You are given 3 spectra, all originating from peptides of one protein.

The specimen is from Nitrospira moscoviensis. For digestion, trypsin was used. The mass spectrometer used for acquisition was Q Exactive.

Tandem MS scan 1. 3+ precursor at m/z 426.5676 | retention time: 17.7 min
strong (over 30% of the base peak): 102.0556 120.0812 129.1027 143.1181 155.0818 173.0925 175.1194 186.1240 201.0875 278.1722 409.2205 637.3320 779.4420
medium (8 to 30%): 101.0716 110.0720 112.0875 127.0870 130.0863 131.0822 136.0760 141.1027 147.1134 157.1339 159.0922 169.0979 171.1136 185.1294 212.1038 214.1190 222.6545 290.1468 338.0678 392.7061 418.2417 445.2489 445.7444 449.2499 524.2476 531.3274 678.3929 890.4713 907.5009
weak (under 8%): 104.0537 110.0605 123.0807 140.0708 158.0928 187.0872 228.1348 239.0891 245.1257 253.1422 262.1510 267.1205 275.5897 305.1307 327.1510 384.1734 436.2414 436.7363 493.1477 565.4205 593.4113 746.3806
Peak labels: 175.1194 y1 +R, 290.1468 y2 +D, 418.2417 y3 +K, 531.3274 y4 +L, 678.3929 y5 +F, 779.4420 y6 +T, 907.5009 y7 +Q, 201.0875 b2 +AE, 158.0928 y1-NH3, 890.4713 y7-NH3, 445.2489 y7-H2O 2+, 445.7444 y7-NH3 2+, 173.0925 a2, 101.0716 Imm-Q, 102.0556 Imm-E, 112.0875 Imm-R-NH3, 120.0812 Imm-F
Shortlist:
  AEAVQTFLKDR (firm)

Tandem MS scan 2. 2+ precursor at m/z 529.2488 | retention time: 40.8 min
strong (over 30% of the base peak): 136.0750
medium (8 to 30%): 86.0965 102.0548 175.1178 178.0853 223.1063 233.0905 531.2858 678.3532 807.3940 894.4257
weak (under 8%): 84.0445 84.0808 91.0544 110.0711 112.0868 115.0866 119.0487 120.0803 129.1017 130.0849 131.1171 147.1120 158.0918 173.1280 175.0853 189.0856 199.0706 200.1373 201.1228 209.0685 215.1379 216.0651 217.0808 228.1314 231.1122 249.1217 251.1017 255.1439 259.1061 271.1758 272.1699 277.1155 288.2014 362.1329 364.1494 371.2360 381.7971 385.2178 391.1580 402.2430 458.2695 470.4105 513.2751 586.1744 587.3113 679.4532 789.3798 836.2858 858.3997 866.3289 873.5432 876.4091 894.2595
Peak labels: 175.1178 y1 +R, 288.2014 y2 +L, 402.2430 y3 +N, 531.2858 y4 +E, 678.3532 y5 +F, 807.3940 y6 +E, 894.4257 y7 +S, 251.1017 b2 +YS, 158.0918 y1-NH3, 271.1758 y2-NH3, 385.2178 y3-NH3, 513.2751 y4-H2O, 789.3798 y6-H2O, 876.4091 y7-H2O, 233.0905 b2-H2O, 362.1329 b3-H2O, 223.1063 a2, 189.0856 internal SE-CO, 199.0706 internal SE-H2O, 200.1373 internal NL-CO, 217.0808 internal SE, 228.1314 internal NL, 249.1217 internal EF-CO, 259.1061 internal EF-H2O, 277.1155 internal EF, 364.1494 internal SEF, 391.1580 internal FEN, 84.0445 Imm-E-H2O, 86.0965 Imm-L/I, 102.0548 Imm-E, 112.0868 Imm-R-NH3, 120.0803 Imm-F, 136.0750 Imm-Y
Shortlist:
  YSEFENLR (firm)

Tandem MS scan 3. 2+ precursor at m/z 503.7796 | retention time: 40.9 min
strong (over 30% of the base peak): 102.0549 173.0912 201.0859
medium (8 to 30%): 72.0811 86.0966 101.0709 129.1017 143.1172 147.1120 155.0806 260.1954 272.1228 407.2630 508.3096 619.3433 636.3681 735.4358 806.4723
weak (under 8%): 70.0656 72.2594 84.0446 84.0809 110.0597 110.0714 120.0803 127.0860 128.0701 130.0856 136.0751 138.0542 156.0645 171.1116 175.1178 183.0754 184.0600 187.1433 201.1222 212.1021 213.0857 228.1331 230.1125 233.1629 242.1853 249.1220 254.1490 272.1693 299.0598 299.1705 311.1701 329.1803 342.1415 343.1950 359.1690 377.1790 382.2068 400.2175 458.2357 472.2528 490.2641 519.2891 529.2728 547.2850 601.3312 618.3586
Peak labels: 147.1120 y1 +K, 260.1954 y2 +L, 407.2630 y3 +F, 508.3096 y4 +T, 636.3681 y5 +Q, 735.4358 y6 +V, 806.4723 y7 +A, 201.0859 b2 +AE, 272.1228 b3 +A, 129.1017 y1-H2O, 130.0856 y1-NH3, 242.1853 y2-H2O, 618.3586 y5-H2O, 619.3433 y5-NH3, 183.0754 b2-H2O, 173.0912 a2, 143.1172 internal AV-CO, 171.1116 internal AV, 212.1021 internal QT-H2O, 228.1331 internal VQ, 230.1125 internal QT, 249.1220 internal TF, 299.1705 internal AVQ, 311.1701 internal VQT-H2O, 329.1803 internal VQT, 359.1690 internal QTF-H2O, 377.1790 internal QTF, 400.2175 internal AVQT, 490.2641 internal QTFL, 72.0811 Imm-V, 84.0446 Imm-E-H2O, 84.0809 Imm-K-NH3, 86.0966 Imm-L/I, 101.0709 Imm-Q, 102.0549 Imm-E, 120.0803 Imm-F
Shortlist:
  AEAVQTFLK (firm)

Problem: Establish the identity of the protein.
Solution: Proteasome subunit alpha (prcA, A0A0K2GH61).

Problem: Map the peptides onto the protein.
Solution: YSEFENLR (70-77), AEAVQTFLK (160-168), AEAVQTFLKDR (160-170).

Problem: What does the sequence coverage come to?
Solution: Residues covered: 19; residues in the protein: 231; coverage: 8%.